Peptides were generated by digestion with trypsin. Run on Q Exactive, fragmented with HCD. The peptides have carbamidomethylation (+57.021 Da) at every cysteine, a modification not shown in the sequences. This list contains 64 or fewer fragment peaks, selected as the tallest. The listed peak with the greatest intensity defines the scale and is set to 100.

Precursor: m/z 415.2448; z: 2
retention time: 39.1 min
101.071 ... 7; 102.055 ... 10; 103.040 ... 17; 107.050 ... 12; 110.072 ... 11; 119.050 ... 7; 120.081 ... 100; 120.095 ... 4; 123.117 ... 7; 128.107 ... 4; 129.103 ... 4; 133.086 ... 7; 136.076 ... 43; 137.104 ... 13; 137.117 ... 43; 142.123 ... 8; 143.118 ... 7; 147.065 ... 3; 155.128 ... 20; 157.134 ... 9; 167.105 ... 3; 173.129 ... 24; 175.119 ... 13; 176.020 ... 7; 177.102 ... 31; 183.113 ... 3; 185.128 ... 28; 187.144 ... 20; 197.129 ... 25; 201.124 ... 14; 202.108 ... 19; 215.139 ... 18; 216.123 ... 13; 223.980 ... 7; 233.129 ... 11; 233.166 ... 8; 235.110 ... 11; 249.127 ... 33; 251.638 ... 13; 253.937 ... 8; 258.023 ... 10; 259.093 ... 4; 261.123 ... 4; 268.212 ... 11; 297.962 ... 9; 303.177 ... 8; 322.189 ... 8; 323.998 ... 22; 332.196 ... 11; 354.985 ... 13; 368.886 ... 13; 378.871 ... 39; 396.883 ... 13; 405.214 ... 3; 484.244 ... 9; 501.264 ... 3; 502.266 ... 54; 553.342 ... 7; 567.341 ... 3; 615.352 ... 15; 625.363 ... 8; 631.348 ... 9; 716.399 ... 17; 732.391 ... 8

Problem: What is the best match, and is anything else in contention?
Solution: ITIPYGR[Label:13C(6)15N(4)], 99%

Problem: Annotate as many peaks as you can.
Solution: 502.266 = y4 | 136.076 = imm Y | 185.128 = y1 | 197.129 = b2-H2O | 187.144 = a2 | 215.139 = b2 | 716.399 = y6 | 615.352 = y5 | 251.638 = y4(2+) | 405.214 = y3

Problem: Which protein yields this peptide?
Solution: Nuclear RNA export factor 1 (NXF1, Q9UBU9, Homo sapiens), residues 122 to 128.

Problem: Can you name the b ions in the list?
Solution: b2.

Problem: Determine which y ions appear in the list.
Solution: y1, y3, y4, y5 and y6.